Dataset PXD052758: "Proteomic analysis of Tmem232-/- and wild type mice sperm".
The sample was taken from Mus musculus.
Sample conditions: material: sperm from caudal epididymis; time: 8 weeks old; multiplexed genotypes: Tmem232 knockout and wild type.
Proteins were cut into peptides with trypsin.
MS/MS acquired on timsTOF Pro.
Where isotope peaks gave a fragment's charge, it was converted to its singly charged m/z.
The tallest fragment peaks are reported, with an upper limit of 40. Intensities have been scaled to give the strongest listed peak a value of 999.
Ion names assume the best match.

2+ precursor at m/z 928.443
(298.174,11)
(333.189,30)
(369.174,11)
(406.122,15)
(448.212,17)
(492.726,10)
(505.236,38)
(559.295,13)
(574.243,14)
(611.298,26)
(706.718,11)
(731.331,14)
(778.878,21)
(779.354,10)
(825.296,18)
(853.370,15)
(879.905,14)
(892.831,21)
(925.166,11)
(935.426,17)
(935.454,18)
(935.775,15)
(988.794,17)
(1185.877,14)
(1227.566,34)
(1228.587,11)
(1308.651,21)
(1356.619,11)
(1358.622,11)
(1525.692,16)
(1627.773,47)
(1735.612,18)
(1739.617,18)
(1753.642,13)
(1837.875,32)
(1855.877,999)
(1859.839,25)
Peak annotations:
333.19	y2
369.17	b4-H2O
448.21	y3
492.73	y8-NH3++
505.24	y4
611.30	b6-H2O
731.33	y6
778.88	y13++
1227.57	y10
1356.62	y11
1627.77	y14
1855.88	precursor
Best match: VEASIEPERNPEGDWK, probability 99%
Explained intensity: 76%; Bonds covered: 8 of 15; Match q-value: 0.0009; Species: Mus musculus; Observed mass: 1854.871 Da